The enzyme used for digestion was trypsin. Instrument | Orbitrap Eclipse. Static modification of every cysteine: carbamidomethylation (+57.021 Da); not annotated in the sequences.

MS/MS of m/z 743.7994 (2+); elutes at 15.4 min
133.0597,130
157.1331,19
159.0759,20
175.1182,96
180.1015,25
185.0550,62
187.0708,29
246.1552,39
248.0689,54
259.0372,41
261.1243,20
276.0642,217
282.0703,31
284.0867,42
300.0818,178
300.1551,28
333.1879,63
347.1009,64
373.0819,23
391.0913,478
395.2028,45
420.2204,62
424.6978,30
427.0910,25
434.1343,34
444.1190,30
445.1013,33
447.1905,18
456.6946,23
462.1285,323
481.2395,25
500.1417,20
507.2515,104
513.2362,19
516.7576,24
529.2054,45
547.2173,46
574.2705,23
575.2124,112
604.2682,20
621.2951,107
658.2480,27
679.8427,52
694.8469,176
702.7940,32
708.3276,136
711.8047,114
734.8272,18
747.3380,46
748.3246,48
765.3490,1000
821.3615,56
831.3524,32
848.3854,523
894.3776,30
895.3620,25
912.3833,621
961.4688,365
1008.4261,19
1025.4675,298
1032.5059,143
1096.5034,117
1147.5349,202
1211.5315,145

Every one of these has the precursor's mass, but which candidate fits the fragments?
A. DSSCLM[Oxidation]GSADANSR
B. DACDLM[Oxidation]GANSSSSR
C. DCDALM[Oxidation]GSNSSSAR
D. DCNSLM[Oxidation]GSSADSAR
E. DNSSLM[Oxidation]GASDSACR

Best fit: C

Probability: 0.99
Interpreted peaks: y1 +R at 175.1182, y2 +A at 246.1552, y3 +S at 333.1879, y4 +S at 420.2204, y5 +S at 507.2515, y6 +N at 621.2951, y7 +S at 708.3276, y8 +G at 765.3490, y9 +M[Oxidation] at 912.3833, y9++ at 456.6946, y10 +L at 1025.4675, y10++ at 513.2362, y11 +A at 1096.5034, y12 +D at 1211.5315, b2 +DC at 276.0642, b3 +D at 391.0913, b4 +A at 462.1285, b5 +L at 575.2124, y6-NH3 at 604.2682, y8-H2O at 747.3380, y8-NH3 at 748.3246, y9-CH4SO at 848.3854, y9-H2O at 894.3776, y9-NH3 at 895.3620, y9-CH4SO++ at 424.6978, y10-CH4SO at 961.4688, y10-CH4SO++ at 481.2395, y11-CH4SO at 1032.5059, y12-CH4SO at 1147.5349, b3-H2O at 373.0819, b4-H2O at 444.1190, b6-CH4SO at 658.2480, a2 at 248.0689, a4 at 434.1343, a5 at 547.2173, int. SA at 159.0759, int. DA at 187.0708, int. LM[Oxidation] at 261.1243, int. DAL at 300.1551, int. CDA at 347.1009, int. DALM[Oxidation] at 447.1905